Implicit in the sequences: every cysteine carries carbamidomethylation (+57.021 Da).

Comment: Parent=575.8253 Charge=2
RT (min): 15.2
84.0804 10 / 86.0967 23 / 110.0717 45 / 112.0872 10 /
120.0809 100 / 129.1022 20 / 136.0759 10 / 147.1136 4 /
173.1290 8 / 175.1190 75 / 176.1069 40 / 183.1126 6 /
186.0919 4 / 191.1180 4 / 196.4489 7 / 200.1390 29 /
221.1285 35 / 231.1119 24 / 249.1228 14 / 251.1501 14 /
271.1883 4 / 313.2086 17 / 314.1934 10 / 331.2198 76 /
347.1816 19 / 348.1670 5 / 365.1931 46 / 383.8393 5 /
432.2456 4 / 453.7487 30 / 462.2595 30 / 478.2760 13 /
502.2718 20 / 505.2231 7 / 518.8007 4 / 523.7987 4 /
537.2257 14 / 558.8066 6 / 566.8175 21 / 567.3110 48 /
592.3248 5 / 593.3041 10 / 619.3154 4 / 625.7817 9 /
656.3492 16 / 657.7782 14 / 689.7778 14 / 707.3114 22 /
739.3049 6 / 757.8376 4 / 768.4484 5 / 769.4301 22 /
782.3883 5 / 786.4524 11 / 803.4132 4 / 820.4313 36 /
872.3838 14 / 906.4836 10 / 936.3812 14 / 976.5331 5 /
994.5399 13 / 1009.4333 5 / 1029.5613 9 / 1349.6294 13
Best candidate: NLHLNLDRR
Confidence: near certain, 99%
Calculated monoisotopic mass: 1149.6367 Da | Precursor mass error: -0.6 ppm | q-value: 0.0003 | Precursor neutral mass: 1149.636 Da | Residues the ladder does not order: L6-D7
Peak labels: {"175.1190": "y1", "331.2198": "y2", "786.4524": "y6", "462.2595": "y7++", "518.8007": "y8++", "365.1931": "b3", "478.2760": "b4", "592.3248": "b5", "820.4313": "b7", "976.5331": "b8", "313.2086": "y2-H2O", "314.1934": "y2-NH3", "656.3492": "y5-NH3", "768.4484": "y6-H2O", "769.4301": "y6-NH3", "906.4836": "y7-NH3", "453.7487": "y7-NH3++", "347.1816": "b3-H2O", "348.1670": "b3-NH3", "803.4132": "b7-NH3", "200.1390": "a2", "566.8175": "parent-H2O++", "567.3110": "parent-NH3++", "251.1501": "internal-LH", "86.0967": "L/I immonium", "110.0717": "H immonium", "112.0872": "R-NH3 immonium"}

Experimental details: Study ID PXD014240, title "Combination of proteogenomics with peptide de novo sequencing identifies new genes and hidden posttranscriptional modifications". The sample material stems from Sordaria macrospora. Sample details: strain: R19027 (wild type); genotype: wild type; genome: PRJNA391581; material: mycelium; time: 7 days; medium: BMM liquid medium; method: trypsin digestion, pH 8. Proteins were subjected to digestion with trypsin.